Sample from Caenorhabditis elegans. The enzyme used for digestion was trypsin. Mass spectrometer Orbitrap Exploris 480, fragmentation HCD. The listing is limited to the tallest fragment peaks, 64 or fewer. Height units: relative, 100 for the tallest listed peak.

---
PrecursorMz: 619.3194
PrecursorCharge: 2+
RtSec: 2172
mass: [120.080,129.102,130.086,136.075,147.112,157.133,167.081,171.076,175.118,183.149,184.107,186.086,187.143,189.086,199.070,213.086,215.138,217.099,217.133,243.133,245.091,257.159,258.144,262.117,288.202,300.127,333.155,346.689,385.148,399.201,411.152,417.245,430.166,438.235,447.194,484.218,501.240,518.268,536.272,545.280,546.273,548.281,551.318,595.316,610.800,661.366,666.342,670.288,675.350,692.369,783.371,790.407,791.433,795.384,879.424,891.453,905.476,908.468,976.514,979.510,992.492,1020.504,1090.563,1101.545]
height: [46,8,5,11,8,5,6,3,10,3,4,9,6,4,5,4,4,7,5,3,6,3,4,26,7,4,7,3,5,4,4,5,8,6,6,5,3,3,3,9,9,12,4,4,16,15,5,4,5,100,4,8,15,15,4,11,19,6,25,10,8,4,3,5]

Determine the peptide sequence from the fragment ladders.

The precursor sits at m/z 619.3194 with charge 2+, so the neutral mass is 1236.624 Da.

y series read C-terminus first; origin at water plus a proton (19.018):
y1 175.118: +156.100 = R
y2 288.202: +113.084 = L/I
y ion 595.316: +307.114 = possibly C(+57.02) + F (order not shown)
y ion 692.369: +97.053 = P
y ion 791.433: +99.064 = V
y ion 905.476: +114.043 = N
y ion 976.514: +71.038 = A
y ion 1090.563: +114.049 = N
How far from the last y ion to MH+? 147.07 = F

b ions: N-terminus first, starting mass one proton (1.007):
b2 262.117: +261.110 = possibly F + N (order not shown)
b3 333.155: +71.038 = A
b4 447.194: +114.039 = N
b5 546.273: +99.079 = V

Putting the steps together: FNANVP[307.114 Da]LR. This is not a full sequence. Each L may be isoleucine.

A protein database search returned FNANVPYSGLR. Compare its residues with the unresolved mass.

- YSG: calculated 307.117, observed 307.114
Peptide mass: 1236.625 Da (calculated).

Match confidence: very strong
Interpreted peaks:
692.369  y_6
120.080  imm. F
262.117  b_2
976.514  y_9
905.476  y_8
610.800  precursor-NH3++
791.433  y_7
136.075  imm. Y
175.118  y_1
546.273  b_5
186.086  internal NA
430.166  b_4-NH3
333.155  b_3
288.202  y_2
245.091  b_2-NH3
447.194  b_4
675.350  y_6-NH3
595.316  y_5
258.144  internal SGL
300.127  internal NAN
518.268  a_5
346.689  y_6++
1090.563  y_10